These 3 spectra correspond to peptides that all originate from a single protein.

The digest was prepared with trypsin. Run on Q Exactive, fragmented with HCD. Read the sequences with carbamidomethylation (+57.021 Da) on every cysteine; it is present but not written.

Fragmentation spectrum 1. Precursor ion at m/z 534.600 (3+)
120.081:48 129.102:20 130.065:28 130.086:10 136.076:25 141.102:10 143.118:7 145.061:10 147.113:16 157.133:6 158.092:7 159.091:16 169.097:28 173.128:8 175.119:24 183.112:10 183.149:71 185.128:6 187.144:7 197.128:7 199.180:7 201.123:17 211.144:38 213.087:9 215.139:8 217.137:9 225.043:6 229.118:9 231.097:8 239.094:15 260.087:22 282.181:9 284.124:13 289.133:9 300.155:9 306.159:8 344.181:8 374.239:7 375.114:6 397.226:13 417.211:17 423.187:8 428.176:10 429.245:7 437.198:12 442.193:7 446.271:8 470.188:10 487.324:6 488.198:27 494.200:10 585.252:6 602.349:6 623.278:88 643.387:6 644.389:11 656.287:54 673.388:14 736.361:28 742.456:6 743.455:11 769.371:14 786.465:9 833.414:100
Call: SGDLDPAIPIWMMR
Reliability: 99%
Alternative assignments: n/a
Peaks accounted for: 833.414 -> y6+; 623.278 -> y4+; 183.149 -> internal-IP-CO; 656.287 -> b7+; 211.144 -> internal-IP; 736.361 -> y5+; 169.097 -> internal-PA; 488.198 -> b5+; 175.119 -> y1+; 260.087 -> b3+; 201.123 -> internal-DL-CO; 417.211 -> y6++; 159.091 -> imm W; 769.371 -> b8+; 397.226 -> internal-PIW; 284.124 -> internal-DPA; 437.198 -> y3+; 141.102 -> internal-PA-CO; 470.188 -> b5-H2O+; 145.061 -> b2+; 213.087 -> internal-DP; 229.118 -> internal-DL; 282.181 -> internal-PAI; 289.133 -> y2-NH3+; 306.159 -> y2+; 158.092 -> y1-NH3+; 185.128 -> internal-AI; 157.133 -> internal-AI-CO; 585.252 -> b6+

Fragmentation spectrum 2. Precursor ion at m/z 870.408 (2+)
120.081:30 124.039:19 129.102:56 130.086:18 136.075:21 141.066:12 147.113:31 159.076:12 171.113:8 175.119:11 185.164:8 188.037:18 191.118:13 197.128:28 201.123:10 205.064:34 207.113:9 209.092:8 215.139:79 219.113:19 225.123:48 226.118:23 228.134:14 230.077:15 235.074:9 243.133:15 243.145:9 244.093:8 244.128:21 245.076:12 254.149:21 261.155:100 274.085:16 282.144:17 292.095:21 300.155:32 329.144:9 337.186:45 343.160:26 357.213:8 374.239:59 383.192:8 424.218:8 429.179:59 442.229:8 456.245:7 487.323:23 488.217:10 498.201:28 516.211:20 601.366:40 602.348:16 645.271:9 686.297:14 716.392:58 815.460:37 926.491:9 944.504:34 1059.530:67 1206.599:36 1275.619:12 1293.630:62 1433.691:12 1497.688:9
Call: ELGM[Oxidation]SFDEVDNLLNK
Reliability: 99%
Alternative assignments: n/a
Peaks accounted for: 261.155 -> y2+; 215.139 -> a2+; 1059.530 -> y9+; 1293.630 -> y11+; 374.239 -> y3+; 429.179 -> b4-H2O+; 716.392 -> y6+; 129.102 -> y1-H2O+; 225.123 -> b2-H2O+; 601.366 -> y5+; 815.460 -> y7+; 1206.599 -> y10+; 205.064 -> internal-GM[Oxidation]; 944.504 -> y8+; 300.155 -> b3+; 147.113 -> y1+; 120.081 -> imm F; 343.160 -> internal-DNL; 487.323 -> y4+; 244.128 -> y2-NH3+; 292.095 -> internal-GM[Oxidation]S; 516.211 -> b5-H2O+; 130.086 -> y1-NH3+; 282.144 -> b3-H2O+; 274.085 -> internal-GM[Oxidation]S-H2O; 230.077 -> internal-DN; 243.133 -> b2+; 228.134 -> internal-NL; 1433.691 -> y13-CH4SO+; 245.076 -> internal-DE; 1275.619 -> y11-H2O+; 1497.688 -> y13+; 235.074 -> internal-M[Oxidation]S; 926.491 -> y8-H2O+; 243.145 -> y2-H2O+; 329.144 -> internal-VDN; 383.192 -> b4-CH4SO+; 442.229 -> internal-VDNL; 171.113 -> internal-LG; 357.213 -> y3-NH3+; 456.245 -> internal-DNLL

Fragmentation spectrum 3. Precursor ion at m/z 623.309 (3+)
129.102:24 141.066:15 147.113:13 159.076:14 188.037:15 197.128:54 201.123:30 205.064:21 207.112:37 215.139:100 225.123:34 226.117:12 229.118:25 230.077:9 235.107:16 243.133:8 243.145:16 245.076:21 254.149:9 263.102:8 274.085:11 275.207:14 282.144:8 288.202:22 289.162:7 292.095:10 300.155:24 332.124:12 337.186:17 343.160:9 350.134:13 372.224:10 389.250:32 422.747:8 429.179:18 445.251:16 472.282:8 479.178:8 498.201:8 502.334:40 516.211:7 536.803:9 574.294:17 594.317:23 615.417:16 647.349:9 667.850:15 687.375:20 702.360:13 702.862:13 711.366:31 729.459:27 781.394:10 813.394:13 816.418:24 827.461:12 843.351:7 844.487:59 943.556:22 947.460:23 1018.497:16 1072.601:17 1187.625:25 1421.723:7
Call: ELGM[Oxidation]SFDEVDNLLNKK
Reliability: 99%
Alternative assignments: n/a
Peaks accounted for: 215.139 -> a2+; 844.487 -> y7+; 502.334 -> y4+; 207.112 -> internal-SF-CO; 225.123 -> b2-H2O+; 389.250 -> y3+; 711.366 -> y12++; 201.123 -> internal-EV-CO; 729.459 -> y6+; 1187.625 -> y10+; 229.118 -> internal-EV; 300.155 -> b3+; 129.102 -> y1-H2O+; 594.317 -> y10++; 943.556 -> y8+; 205.064 -> internal-GM[Oxidation]; 245.076 -> internal-DE; 429.179 -> b4-H2O+; 1072.601 -> y9+; 243.145 -> internal-NK; 615.417 -> y5+; 235.107 -> internal-SF; 667.850 -> y11++; 275.207 -> y2+; 350.134 -> internal-SFD; 702.862 -> y12-H2O++ isotope; 147.113 -> y1+; 702.360 -> y12-H2O++; 813.394 -> y14++; 827.461 -> y7-NH3+; 332.124 -> internal-SFD-H2O; 274.085 -> internal-GM[Oxidation]S-H2O; 292.095 -> internal-GM[Oxidation]S; 781.394 -> y14-CH4SO++; 372.224 -> y3-NH3+; 343.160 -> internal-DNL; 230.077 -> internal-DN; 536.803 -> y9++; 479.178 -> internal-SFDE; 422.747 -> y7++; 472.282 -> y8++; 263.102 -> internal-FD; 243.133 -> b2+; 282.144 -> b3-H2O+; 1421.723 -> y12+; 516.211 -> b5-H2O+

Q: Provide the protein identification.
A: Acetate kinase (ackA, B5Y7W0, Coprothermobacter proteolyticus).

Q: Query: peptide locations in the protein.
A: SGDLDPAIPIWMMR (242-255), ELGMSFDEVDNLLNK (256-270), ELGMSFDEVDNLLNKK (256-271).

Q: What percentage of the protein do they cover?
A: Sequence coverage is 8% (30 of 400 residues).